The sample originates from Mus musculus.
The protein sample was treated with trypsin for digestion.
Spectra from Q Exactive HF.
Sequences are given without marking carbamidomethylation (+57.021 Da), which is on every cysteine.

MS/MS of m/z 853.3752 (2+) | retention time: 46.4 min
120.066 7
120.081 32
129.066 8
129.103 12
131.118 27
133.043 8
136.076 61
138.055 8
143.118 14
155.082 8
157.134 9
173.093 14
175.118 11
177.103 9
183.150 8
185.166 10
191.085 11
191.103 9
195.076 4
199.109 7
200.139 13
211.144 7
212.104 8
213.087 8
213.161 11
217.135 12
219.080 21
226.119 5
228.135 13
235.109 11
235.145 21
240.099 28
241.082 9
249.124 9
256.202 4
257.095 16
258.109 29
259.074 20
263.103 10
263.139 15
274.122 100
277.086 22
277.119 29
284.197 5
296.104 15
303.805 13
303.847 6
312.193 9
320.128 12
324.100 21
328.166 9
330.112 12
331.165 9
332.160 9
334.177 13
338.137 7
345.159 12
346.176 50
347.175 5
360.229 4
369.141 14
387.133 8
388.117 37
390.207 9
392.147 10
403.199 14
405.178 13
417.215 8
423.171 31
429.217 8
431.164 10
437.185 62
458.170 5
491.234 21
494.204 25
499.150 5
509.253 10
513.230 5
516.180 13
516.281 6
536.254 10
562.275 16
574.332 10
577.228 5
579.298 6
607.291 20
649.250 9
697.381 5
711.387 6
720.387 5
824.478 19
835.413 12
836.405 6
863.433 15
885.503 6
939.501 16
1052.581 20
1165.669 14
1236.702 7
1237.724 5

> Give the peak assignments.
- y1, 120.066
- y2, 191.103
- y3, 338.137
- b2, 274.122
- b3, 437.185
- b4, 536.254
- b5, 607.291
- b6, 720.387
- b7, 835.413
- y2-18, 173.093
- y3-18, 320.128
- y5-18, 577.228
- a5, 579.298
- internal-VAL, 284.197
- internal-YVA, 334.177
- internal-DFE, 392.147
- internal-FEQ, 405.178
- internal-CYV, 423.171
- internal-CYVA, 494.204
- F immonium, 120.081
- C(cam) immonium, 133.043
- Y immonium, 136.076

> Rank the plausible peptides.
1) LCYVALDFEQEM[+15.9949]AT, 99%